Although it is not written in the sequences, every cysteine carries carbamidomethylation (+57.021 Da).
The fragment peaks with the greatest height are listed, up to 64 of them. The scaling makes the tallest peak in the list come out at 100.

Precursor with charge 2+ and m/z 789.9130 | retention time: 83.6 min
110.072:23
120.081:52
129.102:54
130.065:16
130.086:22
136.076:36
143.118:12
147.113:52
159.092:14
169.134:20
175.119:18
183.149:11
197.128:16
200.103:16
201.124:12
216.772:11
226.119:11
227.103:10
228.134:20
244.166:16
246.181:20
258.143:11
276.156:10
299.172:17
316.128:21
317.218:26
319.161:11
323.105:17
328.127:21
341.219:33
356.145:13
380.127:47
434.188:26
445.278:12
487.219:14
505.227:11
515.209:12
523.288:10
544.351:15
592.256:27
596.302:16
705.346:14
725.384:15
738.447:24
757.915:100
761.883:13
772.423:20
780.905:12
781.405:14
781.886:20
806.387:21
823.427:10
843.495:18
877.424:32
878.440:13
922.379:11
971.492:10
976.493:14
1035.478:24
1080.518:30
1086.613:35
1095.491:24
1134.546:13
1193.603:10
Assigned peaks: 147.113 is y1 | 246.181 is y2 | 317.218 is y3 | 445.278 is y4 | 843.495 is y8 | 1086.613 is y10 | 323.105 is b2 | 380.127 is b3 | 1035.478 is b9 | 1134.546 is b10 | 129.102 is y1-H2O | 130.086 is y1-NH3 | 316.128 is b3-CH4SO | 757.915 is p-CH4SO^2 | 780.905 is p-H2O^2 | 781.405 is p-NH3^2 | 299.172 is int. VQA | 341.219 is int. IVQ | 120.081 is immonium F
Call: (+27.99)-M(+15.99)FGIDKDAIVQAVK, 0.90
Modified residues: formylation on the N-terminus and oxidation on M1
Calculated monoisotopic mass: 1577.8123 Da
Mass error: -0.6 ppm
Bond coverage: 9 of 13
Protein match: Transketolase (Tkt, P40142)
Protein positions: 604-617
Species: Mus musculus
Measured neutral mass: 1577.811 Da

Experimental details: Source organism: Mus musculus. The sample: strain: C57BL/6; material: jejunum enterocytes. Enzyme used for proteolysis: trypsin. Note that fragmentation was by HCD.